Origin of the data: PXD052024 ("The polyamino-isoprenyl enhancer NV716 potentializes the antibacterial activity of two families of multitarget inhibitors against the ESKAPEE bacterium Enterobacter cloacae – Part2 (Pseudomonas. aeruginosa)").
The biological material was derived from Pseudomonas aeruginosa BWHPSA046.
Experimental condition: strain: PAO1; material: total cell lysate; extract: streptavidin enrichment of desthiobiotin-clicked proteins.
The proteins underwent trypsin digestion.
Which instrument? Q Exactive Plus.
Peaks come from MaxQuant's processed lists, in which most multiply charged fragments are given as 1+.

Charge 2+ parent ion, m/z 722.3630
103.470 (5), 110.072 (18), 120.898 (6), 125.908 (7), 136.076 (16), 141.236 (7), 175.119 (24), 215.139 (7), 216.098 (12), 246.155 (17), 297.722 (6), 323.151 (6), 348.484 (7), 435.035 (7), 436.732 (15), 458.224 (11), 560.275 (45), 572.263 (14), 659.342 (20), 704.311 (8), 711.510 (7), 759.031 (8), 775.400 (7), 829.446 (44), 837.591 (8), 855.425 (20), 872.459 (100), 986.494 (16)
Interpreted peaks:
y1 +R: 175.119
y7: 775.400
y8 +P: 872.459
y8^2: 436.732
y9 +N: 986.494
b4: 458.224
b5 +N: 572.263
y8-NH3: 855.425
a2: 215.139
int SQ: 216.098
Top candidate: LESQNPGGSIK(carb)DR
Assignment confidence: less likely, 35%
Not ruled out: something else [more likely than not, 65%]